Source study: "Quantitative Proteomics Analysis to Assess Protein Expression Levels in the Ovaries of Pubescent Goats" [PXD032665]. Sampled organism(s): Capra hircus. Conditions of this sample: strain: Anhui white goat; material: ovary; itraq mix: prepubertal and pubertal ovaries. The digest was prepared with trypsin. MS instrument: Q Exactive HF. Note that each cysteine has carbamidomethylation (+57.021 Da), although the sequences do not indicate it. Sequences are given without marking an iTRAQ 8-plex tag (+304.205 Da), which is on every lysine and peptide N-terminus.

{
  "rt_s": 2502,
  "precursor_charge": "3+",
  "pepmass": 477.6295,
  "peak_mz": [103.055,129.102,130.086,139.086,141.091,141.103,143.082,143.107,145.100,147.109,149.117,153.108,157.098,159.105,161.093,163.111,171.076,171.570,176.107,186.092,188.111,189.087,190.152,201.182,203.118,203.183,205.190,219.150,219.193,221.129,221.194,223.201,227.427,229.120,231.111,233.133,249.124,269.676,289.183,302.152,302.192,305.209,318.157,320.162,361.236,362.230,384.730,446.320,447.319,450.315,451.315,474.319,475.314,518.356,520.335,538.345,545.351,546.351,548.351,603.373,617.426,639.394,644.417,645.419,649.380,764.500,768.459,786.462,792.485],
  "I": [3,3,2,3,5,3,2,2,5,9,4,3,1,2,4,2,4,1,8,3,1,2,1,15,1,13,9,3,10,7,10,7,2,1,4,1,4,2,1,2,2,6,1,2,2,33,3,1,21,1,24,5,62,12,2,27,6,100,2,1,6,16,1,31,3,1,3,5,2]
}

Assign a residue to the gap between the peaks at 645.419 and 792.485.
Observed difference: 147.066. Matching residue: phenylalanine (F). Residue mass: 147.068.

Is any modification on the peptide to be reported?
No, there is none to report.

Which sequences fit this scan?
GLAVFTSK (prob. 99%)

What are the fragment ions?
ion	m/z
y1+ +K	451.315
y2+ +S	538.345
y2++	269.676
y3+ +T	639.394
y4+ +F	786.462
b1+ +G	362.230
b2+ +L	475.314
b3+ +A	546.351
b4+ +V	645.419
b5+ +F	792.485
y2-H2O+	520.335
y4-H2O++	384.730
a2+	447.319
a3+	518.356
a4+	617.426
int. TS-CO	161.093
int. TS-H2O	171.076
int. TS	189.087
whole tag	305.209

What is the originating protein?
Interferon-induced 35 kDa protein (A0A8C2PJ31), residues 351 to 358; it is shared, with other genes numbering 2.

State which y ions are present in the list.
y1, y2, y3 and y4.

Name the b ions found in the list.
b1, b2, b3, b4 and b5.